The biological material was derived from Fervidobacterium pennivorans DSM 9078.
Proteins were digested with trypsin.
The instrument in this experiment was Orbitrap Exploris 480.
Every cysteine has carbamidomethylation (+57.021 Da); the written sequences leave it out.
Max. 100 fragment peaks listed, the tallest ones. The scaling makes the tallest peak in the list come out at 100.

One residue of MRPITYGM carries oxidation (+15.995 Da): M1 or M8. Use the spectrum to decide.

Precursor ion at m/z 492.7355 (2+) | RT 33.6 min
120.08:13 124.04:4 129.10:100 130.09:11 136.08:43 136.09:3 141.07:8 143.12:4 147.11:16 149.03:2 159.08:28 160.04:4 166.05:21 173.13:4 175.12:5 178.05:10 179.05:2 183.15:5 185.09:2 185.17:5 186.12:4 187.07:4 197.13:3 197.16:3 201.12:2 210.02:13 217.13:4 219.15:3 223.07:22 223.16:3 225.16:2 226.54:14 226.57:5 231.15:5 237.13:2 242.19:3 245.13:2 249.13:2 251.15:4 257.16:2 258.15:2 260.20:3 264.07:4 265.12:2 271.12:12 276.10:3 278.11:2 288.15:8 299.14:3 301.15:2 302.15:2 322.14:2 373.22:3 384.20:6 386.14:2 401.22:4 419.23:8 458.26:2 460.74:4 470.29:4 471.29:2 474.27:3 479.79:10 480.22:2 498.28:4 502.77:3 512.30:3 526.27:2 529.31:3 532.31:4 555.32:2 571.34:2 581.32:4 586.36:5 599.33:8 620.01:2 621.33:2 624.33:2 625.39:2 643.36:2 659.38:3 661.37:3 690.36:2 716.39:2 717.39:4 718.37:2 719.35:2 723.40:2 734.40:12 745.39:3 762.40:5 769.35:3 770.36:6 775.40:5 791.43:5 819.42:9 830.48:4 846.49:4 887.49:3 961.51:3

M8 carries the modification: MRPITYGM(+15.99). The observation of y1 at 166.05, y2 at 223.07 and b5 at 599.33 is consistent with M8 and inconsistent with M1.

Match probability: 99%
Peaks accounted for: imm Y 136.08, y2-CH4SO 159.08, y1 166.05, y2 223.07, b2-NH3 271.12, b2 288.15, y3-CH4SO 322.14, y3 386.14, precursor-CH4SO 2+ 460.74, a4 470.29, b4 498.28, a5 571.34, b5-H2O 581.32, b5 599.33, a6 734.40, b6 762.40, a7 791.43, b7 819.42